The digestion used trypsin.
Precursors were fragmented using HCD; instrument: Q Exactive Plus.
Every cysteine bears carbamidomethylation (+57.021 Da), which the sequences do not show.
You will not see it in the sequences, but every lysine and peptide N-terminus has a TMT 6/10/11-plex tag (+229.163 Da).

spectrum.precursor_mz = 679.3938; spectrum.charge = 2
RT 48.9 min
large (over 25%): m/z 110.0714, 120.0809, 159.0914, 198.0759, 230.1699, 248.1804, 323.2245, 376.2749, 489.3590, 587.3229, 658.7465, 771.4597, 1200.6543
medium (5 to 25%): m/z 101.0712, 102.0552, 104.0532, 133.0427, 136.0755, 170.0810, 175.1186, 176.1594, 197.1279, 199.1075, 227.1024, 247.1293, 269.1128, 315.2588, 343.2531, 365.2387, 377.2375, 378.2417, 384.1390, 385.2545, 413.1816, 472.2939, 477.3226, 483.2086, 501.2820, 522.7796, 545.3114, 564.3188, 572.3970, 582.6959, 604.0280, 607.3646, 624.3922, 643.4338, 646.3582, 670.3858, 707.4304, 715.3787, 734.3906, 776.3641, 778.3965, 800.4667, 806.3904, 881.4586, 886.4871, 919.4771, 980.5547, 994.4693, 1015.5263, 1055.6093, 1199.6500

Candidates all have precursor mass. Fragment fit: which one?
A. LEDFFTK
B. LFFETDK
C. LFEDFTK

Which one? A, LEDFFTK. Matched b and y ions by option: 11 for A, 3 for B and 7 for C.

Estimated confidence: 0.99
Identified fragments: imm E at 102.0552; imm F at 120.0809; intact tag at 230.1699; a1 at 315.2588; b1 at 343.2531; y1 at 376.2749; b2 at 472.2939; y2 at 477.3226; b3 at 587.3229; y3-NH3 at 607.3646; y3 at 624.3922; prec-H2O 2+ at 670.3858; b4 at 734.3906; y4 at 771.4597; b5 at 881.4586; y5 at 886.4871; y6 at 1015.5263
Probable second peptide in the scan: VTDTCIPEWAM[+15.9949]LK, charge 3, m/z 680.03; its peaks: y2 at 489.3590; b3 at 545.3114; b4 at 646.3582; y4 at 707.4304; b5 at 806.3904; b6 at 919.4771